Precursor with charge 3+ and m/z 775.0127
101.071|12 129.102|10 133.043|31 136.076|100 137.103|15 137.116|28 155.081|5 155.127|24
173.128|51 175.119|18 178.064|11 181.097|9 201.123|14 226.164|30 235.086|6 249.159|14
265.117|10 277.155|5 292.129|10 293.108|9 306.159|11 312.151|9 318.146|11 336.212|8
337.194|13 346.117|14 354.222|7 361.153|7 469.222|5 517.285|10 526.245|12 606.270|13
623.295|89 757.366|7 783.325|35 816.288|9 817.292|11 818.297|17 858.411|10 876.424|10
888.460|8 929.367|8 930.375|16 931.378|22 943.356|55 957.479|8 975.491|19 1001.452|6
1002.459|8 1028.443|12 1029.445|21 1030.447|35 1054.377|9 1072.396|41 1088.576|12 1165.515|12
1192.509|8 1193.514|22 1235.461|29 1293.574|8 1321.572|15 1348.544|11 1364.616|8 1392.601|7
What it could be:
1) SIC(+57.02)GQKTTVLYEC(+57.02)C(+57.02)PGYMR, probability 99%
Elemental formula: C97H155N27O31S4 | Intensity explained: 59% | Protein's organism: Homo sapiens | Measured neutral mass: 2322.016 Da | Stretches of unproven order: S1-I2, G4-T8
Peak labels: 101.07 -> immonium Q | 133.04 -> immonium C(cam) | 136.08 -> immonium Y | 155.08 -> int(PG) | 173.13 -> a(2)+ | 175.12 -> y(1)+ | 201.12 -> b(2)+ | 249.16 -> int(LY-CO) | 277.16 -> int(LY) | 306.16 -> y(2)+ | 312.15 -> y(5)++ | 318.15 -> int(PGY) | 346.12 -> int(C(+57.02)GQ) | 361.15 -> b(3)+ | 469.22 -> y(3)+ | 526.25 -> y(4)+ | 606.27 -> y(5)-NH3+ | 623.30 -> y(5)+ | 757.37 -> b(7)-H2O+ | 783.33 -> y(6)+ | 858.41 -> b(8)-H2O+ | 876.42 -> b(8)+ | 943.36 -> y(7)+ | 957.48 -> b(9)-H2O+ | 975.49 -> b(9)+ | 1072.40 -> y(8)+ | 1088.58 -> b(10)+ | 1235.46 -> y(9)+ | 1348.54 -> y(10)+

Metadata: This sample is of Homo sapiens origin. Experimental condition: material: breast tumour tissue (FFPE) spiked with super-SILAC mix. Protein digestion was performed with trypsin. Fragmentation by HCD.